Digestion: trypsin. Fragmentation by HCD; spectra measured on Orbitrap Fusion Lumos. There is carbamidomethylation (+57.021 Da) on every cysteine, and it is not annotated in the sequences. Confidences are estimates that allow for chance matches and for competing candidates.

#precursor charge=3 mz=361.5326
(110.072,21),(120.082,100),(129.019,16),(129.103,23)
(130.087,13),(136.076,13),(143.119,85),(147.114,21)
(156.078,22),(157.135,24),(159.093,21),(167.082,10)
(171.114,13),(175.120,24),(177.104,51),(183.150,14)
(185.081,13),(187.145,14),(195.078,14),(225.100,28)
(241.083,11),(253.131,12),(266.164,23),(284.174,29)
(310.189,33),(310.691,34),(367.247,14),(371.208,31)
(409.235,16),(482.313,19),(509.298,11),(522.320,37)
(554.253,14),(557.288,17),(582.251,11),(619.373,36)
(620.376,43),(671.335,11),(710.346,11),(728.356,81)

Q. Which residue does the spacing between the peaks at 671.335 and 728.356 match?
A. Peak-to-peak difference 57.021; matches glycine (G), residue mass 57.021.

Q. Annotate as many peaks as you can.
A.
147.114	y1 +K
284.174	y2 +H
371.208	y3 +S
557.288	y4 +W
671.335	y5 +N
728.356	y6 +G
129.103	y1-H2O
130.087	y1-NH3
266.164	y2-H2O
177.104	y3-H2O++
710.346	y6-H2O
157.135	a2
110.072	immonium H
159.093	immonium W

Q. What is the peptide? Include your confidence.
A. {"IAGIGNWSHK": "99%"}

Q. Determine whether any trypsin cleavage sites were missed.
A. Zero missed sites.

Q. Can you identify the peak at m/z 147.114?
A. The peak at m/z 147.114 is y1: the last residue (K), charge 1+.

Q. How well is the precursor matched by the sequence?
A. Computed m/z 361.5296, giving +8.4 ppm error.

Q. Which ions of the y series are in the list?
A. y1, y2, y3, y4, y5 and y6.